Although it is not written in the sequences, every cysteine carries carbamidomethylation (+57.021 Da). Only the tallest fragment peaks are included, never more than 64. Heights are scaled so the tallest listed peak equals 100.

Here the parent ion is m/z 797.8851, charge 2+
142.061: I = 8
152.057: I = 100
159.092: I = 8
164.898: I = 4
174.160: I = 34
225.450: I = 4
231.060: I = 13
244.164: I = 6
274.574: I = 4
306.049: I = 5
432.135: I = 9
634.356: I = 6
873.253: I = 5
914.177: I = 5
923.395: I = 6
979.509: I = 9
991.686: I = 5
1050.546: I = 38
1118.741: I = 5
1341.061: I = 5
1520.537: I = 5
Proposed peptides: {"DDSNIANYEEAIIK": "fairly confident"}
Error: +2.1 ppm | Backbone bonds with an ion: 4 of 13 | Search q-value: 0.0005 | Source protein: Protein let-418 (let-418, G5EBZ4) | Precursor neutral mass: 1593.756 Da
Explained peaks:
142.061: I = 8 "?"
152.057: I = 100 "?"
159.092: I = 8 "?"
164.898: I = 4 "?"
174.160: I = 34 "?"
225.450: I = 4 "?"
231.060: I = 13 "b2"
244.164: I = 6 "?"
274.574: I = 4 "?"
306.049: I = 5 "?"
432.135: I = 9 "b4"
634.356: I = 6 "?"
873.253: I = 5 "?"
914.177: I = 5 "?"
923.395: I = 6 "?"
979.509: I = 9 "y8"
991.686: I = 5 "?"
1050.546: I = 38 "y9"
1118.741: I = 5 "?"
1341.061: I = 5 "?"
1520.537: I = 5 "?"

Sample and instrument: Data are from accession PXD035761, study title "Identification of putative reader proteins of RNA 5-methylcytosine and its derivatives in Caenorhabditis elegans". Derived from Caenorhabditis elegans. Experimental condition: material: whole worm lysate, RNA bait pulldown; time: gravid adult; medium: NGM plates with E. coli HB101. Protease used: trypsin. Tandem mass spectra were obtained on Q Exactive. Peaks come from MaxQuant's processed lists, in which most multiply charged fragments are given as 1+.